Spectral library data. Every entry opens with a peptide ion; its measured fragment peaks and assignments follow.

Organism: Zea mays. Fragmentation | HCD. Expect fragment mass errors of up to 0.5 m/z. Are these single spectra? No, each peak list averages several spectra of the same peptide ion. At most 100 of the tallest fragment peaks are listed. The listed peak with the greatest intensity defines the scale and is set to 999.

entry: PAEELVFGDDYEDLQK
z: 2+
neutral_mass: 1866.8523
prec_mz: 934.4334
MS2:
• 129.21  150
• 129.95  108
• 135.99  122 [imm Y]
• 138.12  98
• 141.26  281
• 147.18  73 [y1]
• 169.22  469 [b2]
• 175.12  67
• 185.19  65
• 186.12  79
• 201.21  166
• 204.20  88
• 213.16  67
• 229.21  101
• 241.19  67
• 242.19  70
• 243.19  75
• 257.12  110 [y2-H2O]
• 258.14  154 [y2-NH3]
• 259.16  165
• 270.25  110 [a3]
• 275.23  128 [y2]
• 298.20  691 [b3]
• 299.28  84
• 312.23  64
• 330.16  156
• 353.28  62
• 354.28  92
• 372.25  205
• 381.19  112
• 388.29  174 [y3]
• 399.25  183 [a4]
• 408.33  102
• 409.25  147 [b4-H2O]
• 427.24  999 [b4]
• 428.28  121 [b4 isotope]
• 435.18  80
• 443.30  88
• 451.26  63
• 471.42  82
• 503.45  218 [y4]
• 504.44  81 [y4 isotope]
• 512.36  398 [a5]
• 522.30  101 [b5-H2O]
• 523.49  95
• 526.34  88
• 540.32  770 [b5]
• 541.31  125 [b5 isotope]
• 553.19  63
• 611.33  184 [a6]
• 612.32  79
• 632.43  133 [y5]
• 639.50  222 [b6]
• 640.41  80 [b6 isotope]
• 668.38  93
• 673.34  88
• 676.37  65
• 709.34  62
• 714.59  74
• 715.50  91
• 727.30  72
• 751.14  68
• 758.41  72 [a7]
• 780.47  90
• 786.58  86 [b7]
• 787.63  62
• 795.46  307 [y6]
• 796.43  76 [y6 isotope]
• 797.37  87
• 808.39  90
• 825.52  71 [b8-H2O]
• 837.85  76
• 842.38  190
• 885.86  130 [y15 2+]
• 886.79  74
• 892.68  89
• 910.44  202 [y7]
• 911.49  66 [y7 isotope]
• 925.35  64
• 926.49  71
• 931.62  79
• 937.46  74
• 941.53  76
• 1025.52  93 [y8]
• 1071.03  62
• 1073.47  70 [b10]
• 1082.51  719 [y9]
• 1083.55  254 [y9 isotope]
• 1167.70  64
• 1212.45  80
• 1229.56  953 [y10]
• 1230.57  380 [y10 isotope]
• 1259.95  87
• 1328.64  574 [y11]
• 1329.68  237 [y11 isotope]
• 1441.82  177 [y12]
• 1442.86  83 [y12 isotope]
• 1554.91  70
• 1555.77  85
• 1556.85  113
Confidence: near certain, 99%

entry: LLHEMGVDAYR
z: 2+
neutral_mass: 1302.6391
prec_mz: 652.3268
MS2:
• 129.30  162
• 130.06  65
• 135.98  162
• 147.17  71
• 155.07  48
• 157.20  47 [y1-H2O]
• 158.15  64 [y1-NH3]
• 159.21  47
• 173.14  40
• 175.12  243 [y1]
• 176.07  41
• 181.12  88
• 182.20  41
• 183.12  136
• 185.14  48
• 187.20  40
• 198.11  49
• 199.23  148 [a2]
• 200.24  41
• 211.11  49
• 228.19  37
• 234.23  57
• 235.15  38
• 239.17  122
• 244.27  39
• 249.19  121
• 250.16  44
• 251.18  77
• 262.11  96
• 267.13  268
• 268.17  48
• 282.22  37
• 288.27  44
• 321.24  42 [y2-NH3]
• 334.29  38
• 346.21  89 [b3-H2O]
• 347.19  42
• 364.26  267 [b3]
• 365.36  60 [b3 isotope]
• 372.11  40
• 380.22  166
• 398.37  59
• 403.24  52
• 408.20  37
• 409.27  392 [y3]
• 410.29  65 [y3 isotope]
• 448.30  40
• 452.64  65
• 465.38  37 [a4]
• 486.45  38
• 493.36  134 [b4]
• 496.42  56
• 497.44  37
• 507.20  58
• 521.23  68
• 524.38  78 [y4]
• 530.29  74
• 539.44  999 [y9 2+]
• 540.42  67
• 544.37  51
• 548.60  37
• 571.38  38
• 578.46  51
• 585.57  58
• 595.73  91 [y10 2+]
• 596.43  66
• 602.19  47
• 603.08  49
• 609.39  67
• 611.44  75
• 619.80  58
• 623.39  41 [y5]
• 624.45  58 [b5]
• 634.62  84
• 635.37  43
• 643.48  54
• 649.34  37
• 663.34  43
• 665.27  39
• 669.39  77
• 680.43  379 [y6]
• 681.46  124
• 694.43  53
• 740.39  37
• 757.45  42
• 781.46  147
• 782.55  66
• 805.46  41
• 811.50  841 [y7]
• 812.57  198 [y7 isotope]
• 894.59  46
• 895.58  51 [b8]
• 906.58  47
• 922.56  122 [y8-H2O]
• 923.53  46
• 940.49  817 [y8]
• 941.50  271 [y8 isotope]
• 1041.62  43
• 1077.54  240 [y9]
• 1078.58  90 [y9 isotope]
Confidence: near certain, 99%

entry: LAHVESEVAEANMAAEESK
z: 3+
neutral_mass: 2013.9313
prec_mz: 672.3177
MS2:
• 234.21  396 [y2]
• 550.38  224 [b5]
• 563.36  681 [y5]
• 564.38  234 [y5 isotope]
• 634.41  954 [y6]
• 637.43  141 [b6]
• 733.47  353 [y14 2+]
• 748.49  440 [b7-H2O]
• 765.48  460 [y7]
• 766.47  999 [b7]
• 767.47  518 [b7 isotope]
• 837.54  189 [a8]
• 865.54  966 [b8]
• 866.53  501 [b8 isotope]
• 879.48  511 [y8]
• 918.53  303 [b9-H2O]
• 933.50  179 [y9-NH3]
• 936.56  529 [b9]
• 937.56  271 [b9 isotope]
• 950.51  357 [y9]
• 951.52  273
• 1062.53  165 [y10-NH3]
• 1065.59  240 [b10]
• 1080.55  130
• 1150.61  110 [y11]
Confidence: near certain, 99%